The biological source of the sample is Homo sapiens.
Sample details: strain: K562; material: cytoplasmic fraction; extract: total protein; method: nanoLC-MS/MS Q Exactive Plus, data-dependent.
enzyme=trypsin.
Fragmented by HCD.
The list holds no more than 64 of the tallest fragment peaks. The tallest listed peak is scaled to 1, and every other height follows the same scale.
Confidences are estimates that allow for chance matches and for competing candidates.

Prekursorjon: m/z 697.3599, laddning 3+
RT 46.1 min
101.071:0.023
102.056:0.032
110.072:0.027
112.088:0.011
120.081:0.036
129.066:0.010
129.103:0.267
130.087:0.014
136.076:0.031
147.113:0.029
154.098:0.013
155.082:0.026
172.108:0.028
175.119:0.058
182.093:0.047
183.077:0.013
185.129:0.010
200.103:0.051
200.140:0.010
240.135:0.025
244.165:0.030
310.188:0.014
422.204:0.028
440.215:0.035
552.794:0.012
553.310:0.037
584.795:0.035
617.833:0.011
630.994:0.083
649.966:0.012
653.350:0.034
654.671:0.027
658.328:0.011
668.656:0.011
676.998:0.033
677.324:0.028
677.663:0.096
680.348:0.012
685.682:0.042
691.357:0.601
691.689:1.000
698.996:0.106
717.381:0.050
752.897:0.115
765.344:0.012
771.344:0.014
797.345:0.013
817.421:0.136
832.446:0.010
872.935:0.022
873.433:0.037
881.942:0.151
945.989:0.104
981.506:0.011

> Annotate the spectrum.
175.119 y1 +R, 553.310 y8++, 617.833 y9++ +E, 653.350 y10++ +A, 717.381 y11++ +Q, 752.897 y12++ +A, 817.421 y13++ +E, 881.942 y14++ +E, 945.989 y15++ +K, 630.994 y15+++, 981.506 y16++ +A, 654.671 y16+++, 200.103 b2 +QA, 872.935 y14-H2O++, 873.433 y14-NH3++, 182.093 b2-H2O, 183.077 b2-NH3, 310.188 b3-H2O, 440.215 b4-NH3, 101.071 a1, 172.108 a2, 691.357 p-H2O+++, 691.689 p-NH3+++, 200.140 int(AK), 102.056 Imm-E, 112.088 Imm-R-NH3, 136.076 Imm-Y

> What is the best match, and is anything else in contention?
QAKEEAQAEIEQYRLQR
Conf.: high